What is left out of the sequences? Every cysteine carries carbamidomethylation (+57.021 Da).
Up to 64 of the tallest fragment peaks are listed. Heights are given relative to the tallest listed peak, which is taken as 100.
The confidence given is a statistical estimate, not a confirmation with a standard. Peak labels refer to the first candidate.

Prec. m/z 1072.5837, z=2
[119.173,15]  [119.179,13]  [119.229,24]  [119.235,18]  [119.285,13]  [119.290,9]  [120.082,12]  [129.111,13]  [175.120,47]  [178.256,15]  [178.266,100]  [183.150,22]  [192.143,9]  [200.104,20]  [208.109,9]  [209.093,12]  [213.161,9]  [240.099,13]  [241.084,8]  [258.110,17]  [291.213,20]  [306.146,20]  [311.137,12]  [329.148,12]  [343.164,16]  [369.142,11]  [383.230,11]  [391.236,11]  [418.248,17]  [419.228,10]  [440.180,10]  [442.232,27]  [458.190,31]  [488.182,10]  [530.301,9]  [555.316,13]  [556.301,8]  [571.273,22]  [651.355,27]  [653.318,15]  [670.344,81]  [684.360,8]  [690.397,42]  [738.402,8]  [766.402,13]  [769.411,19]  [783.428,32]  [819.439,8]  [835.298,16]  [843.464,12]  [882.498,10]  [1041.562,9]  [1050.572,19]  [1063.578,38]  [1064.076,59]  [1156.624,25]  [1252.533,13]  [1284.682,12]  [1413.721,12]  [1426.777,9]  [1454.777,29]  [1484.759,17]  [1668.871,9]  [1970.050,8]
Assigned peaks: 120.08 is F immonium | 175.12 is y1 | 306.15 is internal SAF | 311.14 is internal AEQ-H2O | 329.15 is internal AEQ | 383.23 is internal PTLA | 418.25 is y3-NH3 | 442.23 is internal LAEQ | 530.30 is b5 | 651.36 is y11 2+ | 690.40 is y6 | 819.44 is y7 | 843.46 is b8 | 1050.57 is b10-H2O | 1063.58 is p-H2O 2+ | 1064.08 is p-NH3 2+ | 1156.62 is y10-NH3 | 1284.68 is y11-NH3 | 1413.72 is y12-NH3 | 1426.78 is a13 | 1454.78 is b13 | 1484.76 is y13-NH3 | 1668.87 is y15-NH3 | 1970.05 is b18
Sequence: FPTLALAEQPTREPSAFLR
Confidence in the match: fairly high
Other possibilities: -
Mods: none; Molecular formula: C98H154N26O28; Monoisotopic mass: 2143.1426 Da; Mass error: +4.8 ppm; Matched intensity: 41%; From protein: Cytochrome P450 monooxygenase protein (RHE_PD00251, Q8KLD8); Position in protein: 397-415; Protein's organism: Rhizobium etli

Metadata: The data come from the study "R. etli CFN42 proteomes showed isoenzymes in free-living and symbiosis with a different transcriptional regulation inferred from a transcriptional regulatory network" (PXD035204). Sample from Rhizobium etli CFN 42. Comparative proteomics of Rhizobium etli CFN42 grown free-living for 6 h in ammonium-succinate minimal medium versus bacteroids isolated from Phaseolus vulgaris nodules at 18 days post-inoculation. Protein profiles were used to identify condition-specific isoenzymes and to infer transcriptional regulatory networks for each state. The sample: strain: CFN42; material: bacteroids from root nodules; setting: symbiosis with Phaseolus vulgaris; time: 18 days post-inoculation. Digest: trypsin. Fragmentation by HCD; spectra measured on LTQ.